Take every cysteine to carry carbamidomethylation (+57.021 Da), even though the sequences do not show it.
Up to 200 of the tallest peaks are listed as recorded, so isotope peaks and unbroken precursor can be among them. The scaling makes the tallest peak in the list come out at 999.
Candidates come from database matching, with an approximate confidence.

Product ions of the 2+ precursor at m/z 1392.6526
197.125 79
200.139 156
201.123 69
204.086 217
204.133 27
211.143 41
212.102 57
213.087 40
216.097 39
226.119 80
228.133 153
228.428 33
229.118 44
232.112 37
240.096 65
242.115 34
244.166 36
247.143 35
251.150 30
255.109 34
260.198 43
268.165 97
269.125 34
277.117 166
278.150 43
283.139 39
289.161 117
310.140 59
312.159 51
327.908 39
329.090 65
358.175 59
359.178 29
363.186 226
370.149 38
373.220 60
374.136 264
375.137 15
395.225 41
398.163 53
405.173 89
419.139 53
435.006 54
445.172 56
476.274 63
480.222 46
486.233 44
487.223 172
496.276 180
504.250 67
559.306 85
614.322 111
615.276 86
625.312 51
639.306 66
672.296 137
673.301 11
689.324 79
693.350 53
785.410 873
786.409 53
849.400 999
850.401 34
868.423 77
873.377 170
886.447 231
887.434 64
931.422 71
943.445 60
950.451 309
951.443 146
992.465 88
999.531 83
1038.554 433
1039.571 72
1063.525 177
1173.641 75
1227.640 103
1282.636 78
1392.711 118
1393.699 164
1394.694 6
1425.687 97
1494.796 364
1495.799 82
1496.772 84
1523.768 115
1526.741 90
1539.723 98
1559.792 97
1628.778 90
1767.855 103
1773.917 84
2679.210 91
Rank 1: QVFEQGCVYDPAVLDITPEM(ox)ISEK - fairly confident
Mods: oxidation on M20
Chemical formula: C122H190N28O42S2
Monoisotopic mass: 2783.3034 Da
Bond coverage: 8 of 23
Taxon: Schistosoma mansoni
Observed mass: 2783.291 Da
Order not shown by the fragments: Q1-V2, F3-E4, Q5-G6, C7-D15, P18-M20, S22-K24
Fragment matches:
ion	m/z
y3	363.186
y4	476.274
y7	849.400
y8	950.451
y9	1063.525
b2	228.133
b4	504.250
b6	689.324
y5-64	559.306
y8-64	886.447
y9-64	999.531
y11-64	1227.640
y14-64	1494.796
b3-17	358.175
b4-18	486.233
b4-17	487.223
b5-17	615.276
b6-17	672.296
a2	200.139
int. PAV	268.165
int. PEM(ox)	374.136
int. FEQ	405.173
int. PAVLD	496.276
b3-17 iso1	359.178
int. PEM(ox) iso1	375.137
b6-17 iso1	673.301
y7 iso1	850.401
y14-64 iso1	1495.799

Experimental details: This one is from Schistosoma mansoni. Digestion protease: trypsin.